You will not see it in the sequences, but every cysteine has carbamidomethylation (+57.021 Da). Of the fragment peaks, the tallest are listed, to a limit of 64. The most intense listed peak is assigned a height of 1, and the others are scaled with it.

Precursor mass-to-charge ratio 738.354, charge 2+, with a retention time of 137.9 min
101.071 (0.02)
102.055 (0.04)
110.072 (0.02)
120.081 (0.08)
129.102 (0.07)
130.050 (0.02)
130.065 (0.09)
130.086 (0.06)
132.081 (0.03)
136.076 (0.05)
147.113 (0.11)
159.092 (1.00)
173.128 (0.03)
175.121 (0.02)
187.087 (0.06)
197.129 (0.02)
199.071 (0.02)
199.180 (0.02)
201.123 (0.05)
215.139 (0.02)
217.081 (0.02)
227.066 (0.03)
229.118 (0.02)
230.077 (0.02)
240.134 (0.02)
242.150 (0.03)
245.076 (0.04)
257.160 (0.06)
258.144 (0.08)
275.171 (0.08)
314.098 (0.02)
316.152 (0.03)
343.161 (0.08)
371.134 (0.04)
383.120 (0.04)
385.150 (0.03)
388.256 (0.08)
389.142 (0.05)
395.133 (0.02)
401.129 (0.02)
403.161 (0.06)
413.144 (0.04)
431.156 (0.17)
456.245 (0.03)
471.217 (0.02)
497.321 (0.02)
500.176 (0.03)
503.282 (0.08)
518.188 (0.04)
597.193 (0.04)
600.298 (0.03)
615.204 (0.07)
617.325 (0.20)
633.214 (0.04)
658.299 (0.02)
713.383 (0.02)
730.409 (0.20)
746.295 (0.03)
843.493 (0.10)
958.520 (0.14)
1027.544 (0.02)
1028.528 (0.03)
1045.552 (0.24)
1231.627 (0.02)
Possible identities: {"(fo)-SEWSDLLNDLQK": "80%", "S(fo)EWSDLLNDLQK": "5%"}
Taxon: Mus musculus
Assignments (best match):
101.071 (0.02) <imm. Q>
102.055 (0.04) <imm. E>
110.072 (0.02) <unassigned>
120.081 (0.08) <unassigned>
129.102 (0.07) <y1-18>
130.050 (0.02) <unassigned>
130.065 (0.09) <unassigned>
130.086 (0.06) <y1-17>
132.081 (0.03) <unassigned>
136.076 (0.05) <unassigned>
147.113 (0.11) <y1>
159.092 (1.00) <imm. W>
173.128 (0.03) <unassigned>
175.121 (0.02) <unassigned>
187.087 (0.06) <unassigned>
197.129 (0.02) <unassigned>
199.071 (0.02) <unassigned>
199.180 (0.02) <unassigned>
201.123 (0.05) <internal DL-28>
215.139 (0.02) <unassigned>
217.081 (0.02) <a2>
227.066 (0.03) <b2-18>
229.118 (0.02) <internal DL>
230.077 (0.02) <internal ND>
240.134 (0.02) <unassigned>
242.150 (0.03) <internal LQ>
245.076 (0.04) <b2>
257.160 (0.06) <y2-18>
258.144 (0.08) <y2-17>
275.171 (0.08) <y2>
314.098 (0.02) <unassigned>
316.152 (0.03) <internal SDL>
343.161 (0.08) <internal LND>
371.134 (0.04) <internal WSD-18>
383.120 (0.04) <unassigned>
385.150 (0.03) <unassigned>
388.256 (0.08) <y3>
389.142 (0.05) <internal WSD>
395.133 (0.02) <unassigned>
401.129 (0.02) <unassigned>
403.161 (0.06) <a3>
413.144 (0.04) <b3-18>
431.156 (0.17) <b3>
456.245 (0.03) <internal DLLN>
471.217 (0.02) <internal NDLQ>
497.321 (0.02) <unassigned>
500.176 (0.03) <b4-18>
503.282 (0.08) <y4>
518.188 (0.04) <b4>
597.193 (0.04) <unassigned>
600.298 (0.03) <y5-17>
615.204 (0.07) <b5-18>
617.325 (0.20) <y5>
633.214 (0.04) <b5>
658.299 (0.02) <unassigned>
713.383 (0.02) <y6-17>
730.409 (0.20) <y6>
746.295 (0.03) <b6>
843.493 (0.10) <y7>
958.520 (0.14) <y8>
1027.544 (0.02) <y9-18>
1028.528 (0.03) <y9-17>
1045.552 (0.24) <y9>
1231.627 (0.02) <y10>

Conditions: The material is from Mus musculus. Experimental condition: genotype: wild type; material: skeletal muscle; extract: integral membrane fraction (carbonate-extracted); time: adult. Digested with trypsin.